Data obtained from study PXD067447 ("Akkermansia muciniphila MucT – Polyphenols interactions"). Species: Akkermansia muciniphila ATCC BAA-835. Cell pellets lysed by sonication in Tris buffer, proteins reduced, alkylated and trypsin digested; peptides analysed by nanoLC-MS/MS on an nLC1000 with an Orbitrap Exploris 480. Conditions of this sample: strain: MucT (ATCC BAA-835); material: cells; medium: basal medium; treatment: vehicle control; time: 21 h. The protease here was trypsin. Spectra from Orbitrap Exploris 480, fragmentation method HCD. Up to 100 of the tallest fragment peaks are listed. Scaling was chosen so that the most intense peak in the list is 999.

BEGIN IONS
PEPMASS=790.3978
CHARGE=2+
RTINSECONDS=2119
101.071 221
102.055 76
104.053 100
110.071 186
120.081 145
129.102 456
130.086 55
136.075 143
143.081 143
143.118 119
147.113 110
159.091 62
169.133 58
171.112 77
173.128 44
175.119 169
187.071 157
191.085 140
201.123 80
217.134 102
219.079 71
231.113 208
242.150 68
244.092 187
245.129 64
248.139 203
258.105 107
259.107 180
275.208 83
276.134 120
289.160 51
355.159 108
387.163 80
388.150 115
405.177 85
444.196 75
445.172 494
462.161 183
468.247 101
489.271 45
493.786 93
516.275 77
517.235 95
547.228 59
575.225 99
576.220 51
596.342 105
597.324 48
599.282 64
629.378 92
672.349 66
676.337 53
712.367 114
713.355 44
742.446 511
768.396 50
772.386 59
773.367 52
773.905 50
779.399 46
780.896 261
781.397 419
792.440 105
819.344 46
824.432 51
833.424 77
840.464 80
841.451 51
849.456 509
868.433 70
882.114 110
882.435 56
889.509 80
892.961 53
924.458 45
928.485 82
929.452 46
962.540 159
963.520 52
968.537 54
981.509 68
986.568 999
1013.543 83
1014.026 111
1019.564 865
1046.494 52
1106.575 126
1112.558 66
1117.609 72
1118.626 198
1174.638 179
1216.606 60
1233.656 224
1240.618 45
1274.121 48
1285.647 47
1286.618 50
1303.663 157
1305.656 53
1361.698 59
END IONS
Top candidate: SMQDVGLGYLNLNR [confident, 99%]
PTMs: none | Formula: C67H110N20O22S | Mass error: -0.9 ppm | Matched intensity: 29% | Stretches of unproven order: S1-M2, L10-L12
Peak identities: 1019.564 is y9, 849.456 is y7, 781.397 is p-H2O 2+, 1233.656 is y11, 101.071 is immonium Q, 1118.626 is y10, 462.161 is b4, 175.119 is y1, 962.540 is y8, 136.075 is immonium Y, 191.085 is a2, 792.440 is y6, 104.053 is immonium M, 629.378 is y5, 219.079 is b2, 672.349 is y12-H2O 2+, 1361.698 is y12, 1046.494 is b10-H2O, 289.160 is y2